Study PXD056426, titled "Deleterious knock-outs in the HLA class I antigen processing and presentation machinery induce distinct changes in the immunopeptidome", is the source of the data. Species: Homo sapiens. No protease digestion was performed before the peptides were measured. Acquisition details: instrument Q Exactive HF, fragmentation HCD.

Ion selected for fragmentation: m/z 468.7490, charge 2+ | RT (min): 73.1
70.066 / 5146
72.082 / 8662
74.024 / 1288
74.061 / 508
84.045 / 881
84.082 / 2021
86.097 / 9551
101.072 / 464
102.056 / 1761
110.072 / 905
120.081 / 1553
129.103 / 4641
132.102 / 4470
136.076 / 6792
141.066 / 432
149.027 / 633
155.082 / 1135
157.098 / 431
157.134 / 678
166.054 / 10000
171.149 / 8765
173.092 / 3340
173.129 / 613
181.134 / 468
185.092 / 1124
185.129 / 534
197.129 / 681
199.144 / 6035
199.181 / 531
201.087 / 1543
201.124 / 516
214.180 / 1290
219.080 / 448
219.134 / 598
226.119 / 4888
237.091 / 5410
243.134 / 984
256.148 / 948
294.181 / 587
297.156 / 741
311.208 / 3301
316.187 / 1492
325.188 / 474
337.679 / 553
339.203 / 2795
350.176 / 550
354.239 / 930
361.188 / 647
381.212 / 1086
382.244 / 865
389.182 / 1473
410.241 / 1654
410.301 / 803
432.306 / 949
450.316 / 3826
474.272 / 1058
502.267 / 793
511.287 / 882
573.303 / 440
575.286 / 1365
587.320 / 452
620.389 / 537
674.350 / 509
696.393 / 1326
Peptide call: VVYPGAIAM[+15.9949]
Confidence: very high
Lower-ranked matches: none close
Mods: oxidation on M9
Elemental formula: C43H69N9O12S
Calculated monoisotopic mass: 935.4786 Da
Precursor mass error: +5.1 ppm
Explained intensity: 64%
Bond coverage: 5 of 8
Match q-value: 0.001
Protein match: Transcription factor SOX-5 (SOX5, P35711)
Species: Homo sapiens
Neutral mass: 935.483 Da
Ion assignments: 70.066 immonium P | 72.082 immonium V | 86.097 immonium L/I | 102.056 y1-CH4SO | 136.076 immonium Y | 155.082 internal PG | 157.134 internal AI-CO | 166.054 y1 | 171.149 a2 | 173.092 y2-CH4SO | 181.134 b2-H2O | 185.129 internal AI | 199.144 b2 | 219.080 y2-H2O | 226.119 internal PGA | 237.091 y2 | 339.203 internal PGAI | 350.176 y3 | 389.182 internal YPGA | 410.241 internal PGAIA | 511.287 y6-CH4SO | 575.286 y6 | 587.320 b6 | 674.350 y7-CH4SO